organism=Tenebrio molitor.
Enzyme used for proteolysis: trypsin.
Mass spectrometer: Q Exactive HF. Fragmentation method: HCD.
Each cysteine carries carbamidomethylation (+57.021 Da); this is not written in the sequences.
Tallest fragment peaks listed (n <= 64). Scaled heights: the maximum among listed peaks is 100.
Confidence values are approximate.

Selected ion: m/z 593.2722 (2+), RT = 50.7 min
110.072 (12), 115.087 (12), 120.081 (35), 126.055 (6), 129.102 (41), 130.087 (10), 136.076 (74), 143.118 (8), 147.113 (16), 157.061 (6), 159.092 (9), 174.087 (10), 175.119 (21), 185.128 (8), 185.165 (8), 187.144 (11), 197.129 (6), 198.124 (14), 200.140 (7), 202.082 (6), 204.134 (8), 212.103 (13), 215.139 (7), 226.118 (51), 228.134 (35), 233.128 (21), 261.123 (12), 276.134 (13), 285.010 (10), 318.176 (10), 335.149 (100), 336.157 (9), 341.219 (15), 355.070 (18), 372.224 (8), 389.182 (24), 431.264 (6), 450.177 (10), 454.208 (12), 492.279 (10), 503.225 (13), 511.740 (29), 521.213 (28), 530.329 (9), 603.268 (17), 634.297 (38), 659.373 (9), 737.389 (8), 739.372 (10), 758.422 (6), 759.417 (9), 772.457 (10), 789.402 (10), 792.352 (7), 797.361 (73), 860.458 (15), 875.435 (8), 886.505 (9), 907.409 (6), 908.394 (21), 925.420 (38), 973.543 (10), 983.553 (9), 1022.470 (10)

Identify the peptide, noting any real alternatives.
YPQYLADCR
How sure: 99%
Other candidates: none

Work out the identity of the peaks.
* 136.076 = imm Y
* 175.119 = y1
* 185.128 = internal-LA
* 198.124 = internal-PQ-28
* 226.118 = internal-PQ
* 233.128 = a2
* 261.123 = b2
* 335.149 = y2
* 389.182 = b3
* 450.177 = y3
* 454.208 = y7-18^2+
* 503.225 = y8-17^2+
* 511.740 = y8^2+
* 521.213 = y4
* 634.297 = y5
* 797.361 = y6
* 907.409 = y7-18
* 908.394 = y7-17
* 925.420 = y7
* 1022.470 = y8

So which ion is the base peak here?
m/z 335.149 is labelled y2, which refers to the last 2 residues (CR), charge 1+.

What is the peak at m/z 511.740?
Peak at m/z 511.740, assigned y8^2+: the last 8 residues (PQYLADCR), charge 2+.

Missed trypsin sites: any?
Missed sites: 0.

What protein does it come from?
Adenosylhomocysteinase (GEV33_007168, A0A8J6HJT1), residues 143 to 151.